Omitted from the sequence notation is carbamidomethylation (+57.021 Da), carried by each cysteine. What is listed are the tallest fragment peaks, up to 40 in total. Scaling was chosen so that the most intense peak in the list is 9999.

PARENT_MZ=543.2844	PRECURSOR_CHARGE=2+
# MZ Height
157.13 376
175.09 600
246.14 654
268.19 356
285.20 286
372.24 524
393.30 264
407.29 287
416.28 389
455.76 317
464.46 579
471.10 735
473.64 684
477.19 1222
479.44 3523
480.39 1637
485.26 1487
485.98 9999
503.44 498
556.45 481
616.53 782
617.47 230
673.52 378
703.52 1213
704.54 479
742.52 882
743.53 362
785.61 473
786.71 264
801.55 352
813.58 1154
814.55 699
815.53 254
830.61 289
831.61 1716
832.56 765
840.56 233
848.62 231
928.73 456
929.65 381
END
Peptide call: RKFAIGS[Phospho]AR
Estimated confidence: secure, 99%
Other candidates: nothing close
PTMs: phosphorylation on S7
Chemical formula: C44H77N16O14P
Matched intensity: 40%
Precursor neutral mass: 1084.554 Da
Marked peaks: y1 (175.09), y2 (246.14), y7 (801.55), b2 (285.20), b4 (503.44), b5 (616.53), b6 (673.52), b7 (840.56), y1-H2O (157.13), y4-H3PO4 (372.24), y6-H3PO4 (556.45), y7-H3PO4 (703.52), y8-H3PO4 (831.61), b2-NH3 (268.19), b7-H3PO4 (742.52), b8-H3PO4 (813.58), y5-H3PO4 or b4-H2O (485.26), b5 M+1 (617.47), y7-H3PO4 M+1 (704.54), b7-H3PO4 M+1 (743.53), b8-H3PO4 M+1 (814.55), y8-H3PO4 M+1 (832.56)

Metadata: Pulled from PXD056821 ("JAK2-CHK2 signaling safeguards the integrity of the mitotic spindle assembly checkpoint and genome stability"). The sample analysed here came from Homo sapiens. Sample conditions: strain: HEK293T; material: anti-myc immunoprecipitate from cell lysate; treatment: nocodazole; medium: DMEM with 10% fetal bovine serum; extract: anti-myc immunoprecipitation. Instrument: LTQ Orbitrap Elite. MS2 resolution: low (0.5 m/z tolerance).